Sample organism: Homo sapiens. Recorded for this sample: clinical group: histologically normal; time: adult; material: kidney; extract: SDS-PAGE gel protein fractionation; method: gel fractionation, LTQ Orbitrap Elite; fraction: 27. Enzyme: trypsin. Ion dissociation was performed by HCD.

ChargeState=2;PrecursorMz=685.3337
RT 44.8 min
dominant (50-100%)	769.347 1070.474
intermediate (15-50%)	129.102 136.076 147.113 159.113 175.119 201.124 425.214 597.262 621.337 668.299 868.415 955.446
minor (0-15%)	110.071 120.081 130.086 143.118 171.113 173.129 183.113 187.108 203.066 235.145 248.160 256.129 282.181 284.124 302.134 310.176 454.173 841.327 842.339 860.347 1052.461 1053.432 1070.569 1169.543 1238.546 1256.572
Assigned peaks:
175.119 → y1 +R
425.214 → y3 +YS
597.262 → y5 +GD
668.299 → y6 +A
769.347 → y7 +T
868.415 → y8 +V
955.446 → y9 +S
1070.474 → y10 +N(deam)
1169.543 → y11 +V
1256.572 → y12 +S
201.124 → b2 +LS
1052.461 → y10-H2O
183.113 → b2-H2O
282.181 → b3-H2O
173.129 → a2
159.113 → int. SV-CO
187.108 → int. SV
203.066 → int. N(deam)S
284.124 → int. SVN(deam)-H2O
302.134 → int. SVN(deam)
136.076 → Y immonium
Peptide candidates:
#1 LSVN(deam)SVTAGDYSR 99%
Formula: C57H92N16O23
Theoretical neutral mass: 1368.6521 Da
Error: +0.5 ppm
Bonds covered: 10 of 12
Protein: Translin (TSN, Q15631)
Precursor neutral mass: 1368.653 Da
Order not fixed by the main ion series: G9-D10, Y11-S12